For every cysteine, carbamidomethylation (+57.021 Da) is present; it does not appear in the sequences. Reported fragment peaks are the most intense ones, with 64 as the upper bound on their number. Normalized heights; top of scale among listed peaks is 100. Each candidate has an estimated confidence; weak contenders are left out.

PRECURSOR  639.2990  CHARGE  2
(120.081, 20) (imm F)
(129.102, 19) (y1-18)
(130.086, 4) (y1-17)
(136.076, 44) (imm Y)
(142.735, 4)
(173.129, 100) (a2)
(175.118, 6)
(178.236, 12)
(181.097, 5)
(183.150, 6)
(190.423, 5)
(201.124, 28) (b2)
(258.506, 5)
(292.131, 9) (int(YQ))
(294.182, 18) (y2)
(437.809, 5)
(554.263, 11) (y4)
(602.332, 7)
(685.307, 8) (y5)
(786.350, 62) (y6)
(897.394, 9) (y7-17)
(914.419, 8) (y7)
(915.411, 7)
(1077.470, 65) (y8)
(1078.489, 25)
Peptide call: TVYQTMMEFK (prob. 0.99)
Formula: C57H88N12O17S2; Calculated monoisotopic mass: 1276.5832 Da; Mass error: +0.2 ppm; Explained intensity: 82%; Bond coverage: 6 of 9; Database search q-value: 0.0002; Protein match: Uncharacterized protein LOC113497858 (LOC113497858, A0A7E5VZ84); Observed mass: 1276.583 Da

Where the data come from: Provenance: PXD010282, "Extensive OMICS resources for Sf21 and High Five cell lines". Species in the dataset: Spodoptera frugiperda and Trichoplusia ni. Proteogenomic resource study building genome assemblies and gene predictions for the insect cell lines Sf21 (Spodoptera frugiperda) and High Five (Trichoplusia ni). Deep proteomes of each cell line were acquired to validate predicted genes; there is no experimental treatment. Sample details: strain: High Five; material: cells; extract: tryptic peptides, high pH reversed-phase prefractionated; method: MaxQuant Andromeda peak list, HCD FTMS. The protease here was trypsin. Note that fragments of known charge are reported as if singly charged.